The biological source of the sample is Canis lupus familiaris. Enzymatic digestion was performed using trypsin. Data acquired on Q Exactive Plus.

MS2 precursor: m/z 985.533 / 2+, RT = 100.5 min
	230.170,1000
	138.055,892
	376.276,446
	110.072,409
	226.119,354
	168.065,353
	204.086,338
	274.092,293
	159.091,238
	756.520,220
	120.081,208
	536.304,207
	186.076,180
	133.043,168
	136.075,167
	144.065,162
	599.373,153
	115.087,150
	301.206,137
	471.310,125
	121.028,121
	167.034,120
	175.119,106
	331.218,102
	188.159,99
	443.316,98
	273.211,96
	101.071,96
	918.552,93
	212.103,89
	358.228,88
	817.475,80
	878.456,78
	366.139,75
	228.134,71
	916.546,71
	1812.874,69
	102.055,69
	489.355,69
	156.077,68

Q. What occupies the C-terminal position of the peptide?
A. K = lysine.

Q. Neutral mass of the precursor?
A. 1969.051 Da, the result of (m/z minus 1.00728) times 2.

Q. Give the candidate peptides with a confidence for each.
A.
  (+229.16)-AGLQAFFQVQDC(+57.02)K(+229.16) (99%)

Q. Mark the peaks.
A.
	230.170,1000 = whole tag
	138.055,892 = n/a
	376.276,446 = y1
	110.072,409 = n/a
	226.119,354 = n/a
	168.065,353 = n/a
	204.086,338 = n/a
	274.092,293 = n/a
	159.091,238 = n/a
	756.520,220 = n/a
	120.081,208 = imm. F
	536.304,207 = y2
	186.076,180 = n/a
	133.043,168 = imm. C(cam)
	136.075,167 = n/a
	144.065,162 = n/a
	599.373,153 = b4
	115.087,150 = n/a
	301.206,137 = b1
	471.310,125 = b3
	121.028,121 = n/a
	167.034,120 = n/a
	175.119,106 = n/a
	331.218,102 = n/a
	188.159,99 = n/a
	443.316,98 = a3
	273.211,96 = a1
	101.071,96 = imm. Q
	918.552,93 = n/a
	212.103,89 = n/a
	358.228,88 = b2
	817.475,80 = b6
	878.456,78 = y5
	366.139,75 = n/a
	228.134,71 = n/a
	916.546,71 = n/a
	1812.874,69 = n/a
	102.055,69 = n/a
	489.355,69 = n/a
	156.077,68 = n/a

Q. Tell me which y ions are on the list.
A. y1, y2 and y5.

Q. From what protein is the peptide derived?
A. Ceruloplasmin (CP, A0A8C0S5L9), residues 346 to 358 (other genes whose proteins hold it: 1).

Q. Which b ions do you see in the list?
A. b1, b2, b3, b4 and b6.

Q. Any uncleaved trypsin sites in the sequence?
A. None.